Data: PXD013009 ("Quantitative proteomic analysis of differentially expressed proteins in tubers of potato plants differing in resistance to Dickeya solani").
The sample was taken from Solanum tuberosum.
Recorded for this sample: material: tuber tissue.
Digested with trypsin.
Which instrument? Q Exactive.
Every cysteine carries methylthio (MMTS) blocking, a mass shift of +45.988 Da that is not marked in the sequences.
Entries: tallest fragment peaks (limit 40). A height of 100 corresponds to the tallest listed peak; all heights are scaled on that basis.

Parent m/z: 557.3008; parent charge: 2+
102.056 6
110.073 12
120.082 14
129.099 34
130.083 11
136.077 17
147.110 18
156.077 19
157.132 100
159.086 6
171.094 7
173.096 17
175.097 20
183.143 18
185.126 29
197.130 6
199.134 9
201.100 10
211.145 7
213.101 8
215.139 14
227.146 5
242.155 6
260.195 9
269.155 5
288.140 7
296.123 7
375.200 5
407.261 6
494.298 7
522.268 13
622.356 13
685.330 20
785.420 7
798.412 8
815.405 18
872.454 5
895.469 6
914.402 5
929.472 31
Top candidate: AIGSYGASFIK [0.99]
Formula: C52H80N12O15
Calculated monoisotopic mass: 1112.5866 Da
Precursor error: +0.4 ppm
Explained intensity: 42%
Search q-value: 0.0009
Source protein: Methylthioribose-1-phosphate isomerase (KY290_033736, A0ABQ7U2J9)
Location: 150-160
Organism: Solanum tuberosum
Precursor neutral mass: 1112.587 Da
Stretches of unproven order: A1-I2, G6-A7, I10-K11
Interpreted peaks: 157.132 is a2, 929.472 is y9, 185.126 is b2, 136.077 is imm. Y, 120.082 is imm. F, 622.356 is y6, 260.195 is y2, 785.420 is y7, 494.298 is y4, 407.261 is y3, 872.454 is y8